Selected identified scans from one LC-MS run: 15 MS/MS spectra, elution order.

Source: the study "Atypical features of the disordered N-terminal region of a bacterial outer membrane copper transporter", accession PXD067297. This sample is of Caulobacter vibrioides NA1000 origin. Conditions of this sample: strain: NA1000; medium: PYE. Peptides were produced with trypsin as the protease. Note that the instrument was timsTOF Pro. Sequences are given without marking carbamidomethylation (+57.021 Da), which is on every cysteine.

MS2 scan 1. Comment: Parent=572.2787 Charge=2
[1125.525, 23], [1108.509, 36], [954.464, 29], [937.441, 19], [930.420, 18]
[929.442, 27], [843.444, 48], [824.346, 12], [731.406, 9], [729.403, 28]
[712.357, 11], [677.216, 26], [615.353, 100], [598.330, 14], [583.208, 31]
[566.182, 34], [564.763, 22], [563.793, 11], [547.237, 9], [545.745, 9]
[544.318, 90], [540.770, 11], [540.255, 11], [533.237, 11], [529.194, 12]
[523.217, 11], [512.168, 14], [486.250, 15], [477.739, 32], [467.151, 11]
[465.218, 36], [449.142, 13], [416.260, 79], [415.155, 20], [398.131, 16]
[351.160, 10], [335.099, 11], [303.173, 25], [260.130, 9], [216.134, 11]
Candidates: {"GDQNNAQLQR": "99%"}
Modifications: none | Explained intensity: 58% | Protein match: Threonine--tRNA ligase (thrS, B8GZS7) | Organism: Caulobacter vibrioides
Annotated peaks:
mz,ion
303.17,y2 +QR
416.26,y3 +L
544.32,y4 +Q
615.35,y5 +A
729.40,y6 +N
843.44,y7 +N
486.25,y8 2+ +Q
415.16,b4
529.19,b5 +N
598.33,y5-NH3
954.46,y8-NH3
477.74,y8-NH3 2+
398.13,b4-NH3
512.17,b5-NH3
583.21,b6-NH3
824.35,b8-NH3

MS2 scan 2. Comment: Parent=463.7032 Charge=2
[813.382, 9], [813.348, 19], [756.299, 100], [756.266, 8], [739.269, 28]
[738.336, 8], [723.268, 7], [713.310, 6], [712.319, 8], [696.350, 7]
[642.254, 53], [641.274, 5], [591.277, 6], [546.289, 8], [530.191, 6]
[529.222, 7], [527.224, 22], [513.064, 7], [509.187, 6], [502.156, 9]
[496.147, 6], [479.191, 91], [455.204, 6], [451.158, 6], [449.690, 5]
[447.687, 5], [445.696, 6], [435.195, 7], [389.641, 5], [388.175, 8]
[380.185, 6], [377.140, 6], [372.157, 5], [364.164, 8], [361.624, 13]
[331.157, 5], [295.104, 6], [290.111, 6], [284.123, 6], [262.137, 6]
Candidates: {"GINYGCDK": "99%"}
Modifications: only the fixed ones | Explained intensity: 54% | Protein match: Nodulation protein N (CCNA_00991, A0A0H3C8C7) | Organism: Caulobacter vibrioides
Annotated peaks:
mz,ion
262.14,y2 +DK
479.19,y4 +GC
642.25,y5 +Y
756.30,y6 +N
435.20,y7 2+ +I
739.27,y6-NH3
496.15,internal YGCD

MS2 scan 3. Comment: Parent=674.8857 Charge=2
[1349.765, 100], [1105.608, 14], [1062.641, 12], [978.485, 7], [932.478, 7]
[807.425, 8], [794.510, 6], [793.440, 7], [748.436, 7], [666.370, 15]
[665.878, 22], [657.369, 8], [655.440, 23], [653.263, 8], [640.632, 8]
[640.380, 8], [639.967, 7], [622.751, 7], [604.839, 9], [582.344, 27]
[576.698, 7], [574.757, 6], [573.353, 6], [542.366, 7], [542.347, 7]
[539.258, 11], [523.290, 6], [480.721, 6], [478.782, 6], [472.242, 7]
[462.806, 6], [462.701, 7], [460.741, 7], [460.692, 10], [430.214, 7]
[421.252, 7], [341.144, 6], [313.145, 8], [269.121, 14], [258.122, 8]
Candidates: {"ANTAAQHLGLKPK": "90%"}
Modifications: none | Explained intensity: 38% | Protein match: Exopolyphosphatase (ppx1, A0A0H3C928) | Organism: Caulobacter vibrioides
Annotated peaks:
mz,ion
542.37,y5
655.44,y6 +L
1062.64,y10
582.34,y11 2+ +T
807.43,b8
1105.61,b11 +GLK
573.35,y11-H2O 2+
269.12,b3-H2O
341.14,b4-NH3
539.26,b6-H2O
665.88,prec-H2O 2+
666.37,prec-NH3 2+
421.25,internal HLGL

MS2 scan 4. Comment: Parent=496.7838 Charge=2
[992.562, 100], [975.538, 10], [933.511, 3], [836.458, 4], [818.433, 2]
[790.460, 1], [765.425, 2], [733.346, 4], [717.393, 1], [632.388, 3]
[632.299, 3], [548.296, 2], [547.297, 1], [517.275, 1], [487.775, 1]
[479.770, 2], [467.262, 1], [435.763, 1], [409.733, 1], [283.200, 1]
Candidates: {"RAVYGLGTR": "90%"}
Modifications: none | Explained intensity: 76% | Protein match: Poly(A) polymerase/tRNA-nucleotidyltransferase (CCNA_00413, A0A0H3C6S6) | Organism: Caulobacter vibrioides
Annotated peaks:
mz,ion
765.43,y7
836.46,y8 +A
547.30,b5
717.39,b7 +LG
409.73,b8 2+ +T
487.78,prec-H2O 2+
992.56,prec

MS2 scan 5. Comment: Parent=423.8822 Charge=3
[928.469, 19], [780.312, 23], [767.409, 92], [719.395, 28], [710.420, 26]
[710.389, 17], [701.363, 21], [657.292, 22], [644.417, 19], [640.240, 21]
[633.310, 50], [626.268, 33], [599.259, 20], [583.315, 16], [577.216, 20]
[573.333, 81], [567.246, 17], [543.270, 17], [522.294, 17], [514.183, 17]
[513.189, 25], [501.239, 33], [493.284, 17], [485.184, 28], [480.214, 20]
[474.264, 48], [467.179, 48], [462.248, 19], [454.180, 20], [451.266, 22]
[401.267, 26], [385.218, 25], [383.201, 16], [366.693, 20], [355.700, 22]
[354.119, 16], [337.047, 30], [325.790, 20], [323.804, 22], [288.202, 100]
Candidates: {"ALGTCGHVADLR": "99%"}
Modifications: only the fixed ones | Explained intensity: 35% | Protein match: tRNA pseudouridine synthase B (truB, P58063) | Organism: Caulobacter vibrioides
Annotated peaks:
mz,ion
288.20,y2 +LR
474.26,y4 +AD
573.33,y5 +V
710.39,y6 +H
355.70,y6 2+
767.41,y7 +G
543.27,y10 2+ +GTC
385.22,y3-H2O

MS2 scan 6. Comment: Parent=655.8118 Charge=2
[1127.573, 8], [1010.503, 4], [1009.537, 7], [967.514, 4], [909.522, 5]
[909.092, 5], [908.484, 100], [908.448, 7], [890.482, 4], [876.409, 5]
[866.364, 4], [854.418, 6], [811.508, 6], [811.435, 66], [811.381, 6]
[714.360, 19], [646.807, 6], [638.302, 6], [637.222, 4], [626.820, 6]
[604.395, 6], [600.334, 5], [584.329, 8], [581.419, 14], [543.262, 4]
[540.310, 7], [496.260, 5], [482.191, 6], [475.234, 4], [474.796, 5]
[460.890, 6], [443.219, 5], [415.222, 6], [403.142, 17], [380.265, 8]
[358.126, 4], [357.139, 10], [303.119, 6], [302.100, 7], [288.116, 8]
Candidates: {"ADDTPPNLGDAPK": "90%"}
Modifications: none | Explained intensity: 53% | Protein match: Spermidine/putrescine import ATP-binding protein PotA (potA, A0A0H3CCT0) | Organism: Caulobacter vibrioides
Annotated peaks:
mz,ion
600.33,y6
811.44,y8 +PN
908.48,y9 +P
1009.54,y10 +T
302.10,b3 +ADD
403.14,b4 +T
890.48,y9-H2O
496.26,y10-H2O 2+
482.19,b5-H2O
646.81,prec-H2O 2+

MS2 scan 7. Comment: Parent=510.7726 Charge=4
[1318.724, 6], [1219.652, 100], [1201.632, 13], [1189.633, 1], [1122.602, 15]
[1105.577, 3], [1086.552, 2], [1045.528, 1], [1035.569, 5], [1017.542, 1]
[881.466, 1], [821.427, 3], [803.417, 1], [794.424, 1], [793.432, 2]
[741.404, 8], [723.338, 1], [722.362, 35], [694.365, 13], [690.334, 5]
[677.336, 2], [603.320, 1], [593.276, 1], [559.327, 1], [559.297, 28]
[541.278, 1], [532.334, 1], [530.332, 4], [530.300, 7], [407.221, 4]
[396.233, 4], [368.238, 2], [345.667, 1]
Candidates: {"RPAAYYVPSHRPDIIER": "90%"}
Modifications: none | Explained intensity: 92% | Protein match: Peptidase, M14 family (CCNA_00313, A0A0H3C5L8) | Organism: Caulobacter vibrioides
Annotated peaks:
mz,ion
530.33,y4
1035.57,y8
1122.60,y9 +S
1219.65,y10 +P
407.22,y10 3+
1318.72,y11 +V
741.40,y12 2+ +Y
396.23,b4
559.30,b5 +Y
722.36,b6 +Y
821.43,b7 +V
1017.54,y8-H2O
1105.58,y9-NH3
1201.63,y10-H2O
541.28,b5-H2O
803.42,b7-H2O
368.24,a4
694.37,a6
793.43,a7
690.33,internal PSHRPD

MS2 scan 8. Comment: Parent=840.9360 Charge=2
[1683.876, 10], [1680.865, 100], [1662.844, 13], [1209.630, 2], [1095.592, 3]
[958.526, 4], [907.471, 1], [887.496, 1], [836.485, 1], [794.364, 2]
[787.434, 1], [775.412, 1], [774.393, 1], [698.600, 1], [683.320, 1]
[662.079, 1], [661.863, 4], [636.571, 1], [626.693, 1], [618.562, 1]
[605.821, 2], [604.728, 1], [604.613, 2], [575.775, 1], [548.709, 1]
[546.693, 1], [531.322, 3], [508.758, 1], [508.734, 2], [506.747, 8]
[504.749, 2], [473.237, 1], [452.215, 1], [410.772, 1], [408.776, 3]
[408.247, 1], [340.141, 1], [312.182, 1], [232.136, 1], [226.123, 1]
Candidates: {"ATADLNHALNESVAVR": "90%"}
Modifications: none | Explained intensity: 65% | Protein match: TonB-dependent receptor (CCNA_00028, A0A0H3C5S7) | Organism: Caulobacter vibrioides
Annotated peaks:
mz,ion
531.32,y5
887.50,y8 +LNE
958.53,y9 +A
1095.59,y10 +H
1209.63,y11 +N
661.86,y12 2+ +L
794.36,b8
907.47,b9 +L
575.78,b11 2+ +NE
226.12,b3-H2O
1680.87,prec

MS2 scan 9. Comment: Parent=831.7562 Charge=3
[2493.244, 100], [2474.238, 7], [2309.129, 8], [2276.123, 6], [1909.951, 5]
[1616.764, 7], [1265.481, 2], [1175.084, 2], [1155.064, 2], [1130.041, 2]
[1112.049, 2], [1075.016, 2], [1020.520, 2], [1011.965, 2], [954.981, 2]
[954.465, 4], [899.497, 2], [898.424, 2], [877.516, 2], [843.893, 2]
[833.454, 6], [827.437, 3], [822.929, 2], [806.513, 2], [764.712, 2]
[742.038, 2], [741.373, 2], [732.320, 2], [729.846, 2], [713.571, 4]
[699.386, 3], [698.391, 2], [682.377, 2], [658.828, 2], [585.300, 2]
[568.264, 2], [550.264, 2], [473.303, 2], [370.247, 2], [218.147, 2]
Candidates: {"LASGQQLISHGSGGDAHAAFDAALAK": "90%"}
Modifications: none | Explained intensity: 67% | Protein match: Ribosome hibernation promoting factor (hpf, A0A0H3CE34) | Organism: Caulobacter vibrioides
Annotated peaks:
mz,ion
218.15,y2 +AK
473.30,y5 +AAL
729.85,y16 2+
898.42,y19 2+ +ISH
954.98,y20 2+ +L
2309.13,y24
1155.06,y24 2+
585.30,b6
698.39,b7 +L
1616.76,b17
2276.12,b24
568.26,b6-NH3
1130.04,b24-NH3 2+
2493.24,prec

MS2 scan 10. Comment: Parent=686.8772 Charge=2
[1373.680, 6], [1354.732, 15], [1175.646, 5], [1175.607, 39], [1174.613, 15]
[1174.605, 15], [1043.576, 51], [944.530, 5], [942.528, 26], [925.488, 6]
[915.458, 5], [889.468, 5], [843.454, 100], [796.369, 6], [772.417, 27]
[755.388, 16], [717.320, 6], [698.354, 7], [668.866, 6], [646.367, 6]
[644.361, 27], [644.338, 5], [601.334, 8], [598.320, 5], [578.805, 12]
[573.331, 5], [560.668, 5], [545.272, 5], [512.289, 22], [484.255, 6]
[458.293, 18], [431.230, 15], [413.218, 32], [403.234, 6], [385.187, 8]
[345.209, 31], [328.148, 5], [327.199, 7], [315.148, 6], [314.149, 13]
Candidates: {"VVMTVAQADLPTK": "99%"}
Modifications: none | Explained intensity: 71% | Protein match: Methyltransferase (CCNA_01069, A0A0H3C8J9) | Organism: Caulobacter vibrioides
Annotated peaks:
mz,ion
345.21,y3 +PTK
458.29,y4 +L
573.33,y5 +D
644.36,y6 +A
772.42,y7 +Q
843.45,y8 +A
942.53,y9 +V
1043.58,y10 +T
1174.61,y11 +M
431.23,b4
601.33,b6 +VA
915.46,b9 +QAD
327.20,y3-H2O
755.39,y7-NH3
925.49,y9-NH3
578.81,y11-H2O 2+
413.22,b4-H2O
512.29,b5-H2O
403.23,a4

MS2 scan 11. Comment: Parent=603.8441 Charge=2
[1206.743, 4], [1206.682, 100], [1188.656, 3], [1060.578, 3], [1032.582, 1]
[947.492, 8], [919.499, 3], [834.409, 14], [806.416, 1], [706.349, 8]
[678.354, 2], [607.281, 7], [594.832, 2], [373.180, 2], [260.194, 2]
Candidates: {"RTDSFVQILK": "99%"}
Modifications: none | Explained intensity: 95% | Protein match: SapC surface layer protein (CCNA_00215, A0A0H3C4Q7) | Organism: Caulobacter vibrioides
Annotated peaks:
mz,ion
260.19,y2 +LK
373.18,b3 +RTD
607.28,b5 +SF
706.35,b6 +V
834.41,b7 +Q
947.49,b8 +I
1060.58,b9 +L
1032.58,y9-H2O
678.35,a6
806.42,a7
919.50,a8
594.83,prec-H2O 2+
1206.68,prec

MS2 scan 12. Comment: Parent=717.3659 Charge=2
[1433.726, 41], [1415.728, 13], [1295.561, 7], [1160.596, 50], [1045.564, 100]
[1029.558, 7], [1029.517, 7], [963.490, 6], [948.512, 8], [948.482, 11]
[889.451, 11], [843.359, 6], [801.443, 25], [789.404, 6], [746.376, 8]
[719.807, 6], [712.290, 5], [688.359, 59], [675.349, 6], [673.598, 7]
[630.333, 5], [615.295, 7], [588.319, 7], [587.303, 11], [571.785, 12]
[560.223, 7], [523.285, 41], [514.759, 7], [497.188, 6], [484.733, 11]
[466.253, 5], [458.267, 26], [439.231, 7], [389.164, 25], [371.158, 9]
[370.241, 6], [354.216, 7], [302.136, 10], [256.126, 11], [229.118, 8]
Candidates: {"SSVDPFLTESPVR": "99%"}
Modifications: none | Explained intensity: 69% | Protein match: Peptidyl-dipeptidase DCP (CCNA_03816, A0A0H3CG38) | Organism: Caulobacter vibrioides
Annotated peaks:
mz,ion
458.27,y4
688.36,y6 +TE
801.44,y7 +L
948.51,y8 +F
1045.56,y9 +P
523.29,y9 2+
1160.60,y10 +D
630.33,y11 2+ +V
389.16,b4
746.38,b7 +PFL
354.22,y3-NH3
256.13,b3-H2O
371.16,b4-H2O
1433.73,prec
302.14,internal SVD

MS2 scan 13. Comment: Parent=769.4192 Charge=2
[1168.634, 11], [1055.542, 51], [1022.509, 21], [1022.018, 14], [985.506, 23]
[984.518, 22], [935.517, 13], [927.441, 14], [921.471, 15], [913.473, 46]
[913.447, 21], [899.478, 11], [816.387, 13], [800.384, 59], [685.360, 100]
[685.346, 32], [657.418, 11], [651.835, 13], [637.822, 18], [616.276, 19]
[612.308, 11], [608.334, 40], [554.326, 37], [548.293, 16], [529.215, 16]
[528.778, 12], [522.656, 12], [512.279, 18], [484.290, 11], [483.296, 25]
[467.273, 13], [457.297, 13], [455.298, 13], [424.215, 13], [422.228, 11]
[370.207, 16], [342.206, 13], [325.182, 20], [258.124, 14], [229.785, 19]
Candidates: {"AGQLIAAIDPAGVDAR": "90%"}
Modifications: none | Explained intensity: 48% | Protein match: Periplasmic multidrug efflux lipoprotein (CCNA_03218, A0A0H3CCK1) | Organism: Caulobacter vibrioides
Annotated peaks:
mz,ion
685.36,y7
800.38,y8 +D
913.47,y9 +I
984.52,y10 +A
1055.54,y11 +A
1168.63,y12 +I
370.21,b4
483.30,b5 +I
554.33,b6 +A
608.33,b7-NH3
455.30,a5

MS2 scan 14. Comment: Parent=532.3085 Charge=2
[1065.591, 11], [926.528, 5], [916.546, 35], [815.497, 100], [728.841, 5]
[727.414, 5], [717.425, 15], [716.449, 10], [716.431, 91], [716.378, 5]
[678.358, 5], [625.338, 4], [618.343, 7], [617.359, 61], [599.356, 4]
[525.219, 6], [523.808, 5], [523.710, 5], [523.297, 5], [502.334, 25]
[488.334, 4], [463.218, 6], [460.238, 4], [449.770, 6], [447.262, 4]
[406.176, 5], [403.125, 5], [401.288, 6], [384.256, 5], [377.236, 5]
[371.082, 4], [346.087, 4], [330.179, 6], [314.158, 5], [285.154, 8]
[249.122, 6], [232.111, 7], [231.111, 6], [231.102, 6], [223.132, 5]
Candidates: {"FTVVDTLLR": "99%"}
Modifications: none | Explained intensity: 70% | Protein match: Membrane alanine aminopeptidase (CCNA_01202, A0A0H3C5Y0) | Organism: Caulobacter vibrioides
Annotated peaks:
mz,ion
401.29,y3 +LLR
502.33,y4 +T
617.36,y5 +D
716.43,y6 +V
815.50,y7 +V
916.55,y8 +T
249.12,b2 +FT
447.26,b4 +VV
384.26,y3-NH3
599.36,y5-H2O
449.77,y8-H2O 2+
231.11,b2-H2O
330.18,b3-H2O
523.30,prec-H2O 2+

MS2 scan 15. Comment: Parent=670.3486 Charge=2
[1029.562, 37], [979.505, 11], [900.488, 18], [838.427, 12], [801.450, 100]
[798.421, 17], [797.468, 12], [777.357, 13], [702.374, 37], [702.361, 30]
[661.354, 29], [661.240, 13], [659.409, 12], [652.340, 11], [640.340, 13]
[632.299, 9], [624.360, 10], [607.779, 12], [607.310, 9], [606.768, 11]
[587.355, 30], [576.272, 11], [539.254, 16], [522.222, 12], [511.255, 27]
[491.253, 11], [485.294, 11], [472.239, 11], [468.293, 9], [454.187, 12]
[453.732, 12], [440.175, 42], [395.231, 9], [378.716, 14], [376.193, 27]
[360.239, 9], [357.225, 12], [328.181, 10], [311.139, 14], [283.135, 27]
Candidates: {"YFEVVDDLLAR": "99%"}
Modifications: none | Explained intensity: 45% | Protein match: Lysophospholipase L2 (CCNA_02336, A0A0H3CAE8) | Organism: Caulobacter vibrioides
Annotated peaks:
mz,ion
587.36,y5
702.37,y6 +D
801.45,y7 +V
1029.56,y9 +EV
311.14,b2 +YF
440.18,b3 +E
539.25,b4 +V
511.26,a4
661.35,prec-H2O 2+